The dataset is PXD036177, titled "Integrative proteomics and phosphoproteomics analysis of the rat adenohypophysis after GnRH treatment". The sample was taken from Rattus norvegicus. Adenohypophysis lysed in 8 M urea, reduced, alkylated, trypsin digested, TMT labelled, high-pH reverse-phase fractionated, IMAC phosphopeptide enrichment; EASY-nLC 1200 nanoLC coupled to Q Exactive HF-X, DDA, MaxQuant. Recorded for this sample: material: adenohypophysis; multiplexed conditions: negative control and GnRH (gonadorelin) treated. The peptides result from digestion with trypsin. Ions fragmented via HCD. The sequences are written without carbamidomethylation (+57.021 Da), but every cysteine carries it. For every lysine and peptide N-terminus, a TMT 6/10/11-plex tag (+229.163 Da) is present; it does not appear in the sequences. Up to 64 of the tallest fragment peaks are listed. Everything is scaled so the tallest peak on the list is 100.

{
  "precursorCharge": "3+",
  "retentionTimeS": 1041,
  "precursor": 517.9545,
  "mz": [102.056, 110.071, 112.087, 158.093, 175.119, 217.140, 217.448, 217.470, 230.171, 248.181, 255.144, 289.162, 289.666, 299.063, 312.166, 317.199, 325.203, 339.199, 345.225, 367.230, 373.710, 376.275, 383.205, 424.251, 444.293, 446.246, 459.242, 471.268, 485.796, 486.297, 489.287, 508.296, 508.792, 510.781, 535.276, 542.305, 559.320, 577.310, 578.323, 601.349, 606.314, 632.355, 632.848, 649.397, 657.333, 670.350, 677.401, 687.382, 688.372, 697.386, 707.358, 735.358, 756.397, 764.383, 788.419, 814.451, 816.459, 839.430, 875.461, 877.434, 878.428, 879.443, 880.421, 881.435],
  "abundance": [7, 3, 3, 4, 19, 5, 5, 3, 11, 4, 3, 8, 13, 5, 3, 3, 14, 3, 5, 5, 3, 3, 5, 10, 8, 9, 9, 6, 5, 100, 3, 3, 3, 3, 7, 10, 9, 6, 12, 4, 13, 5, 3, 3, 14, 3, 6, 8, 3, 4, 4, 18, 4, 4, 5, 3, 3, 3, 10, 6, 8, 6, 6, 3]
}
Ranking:
1. HGPGVSTQDVAVR	0.99
Monoisotopic mass: 1550.8368 Da
Backbone bonds with an ion: 10 of 12
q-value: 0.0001
Source protein: Neogenin (Neo1, P97603)
Residues: 584-596
Observed mass: 1550.842 Da
Residues whose order the peaks leave open: P3-G4, A11-V12
Fragment matches: y1 +R 175.119 | y3 +AV 345.225 | y4 +V 444.293 | y5 +D 559.320 | y6 +Q 687.382 | y7 +T 788.419 | y8 +S 875.461 | b1 +H 367.230 | b2 +G 424.251 | b4 +PG 578.323 | b4²⁺ 289.666 | b5 +V 677.401 | b5²⁺ 339.199 | y1-NH3 158.093 | y6-NH3 670.350 | b6-H2O²⁺ 373.710 | a5 649.397 | imm H 110.071 | imm R-NH3 112.087 | whole tag 230.171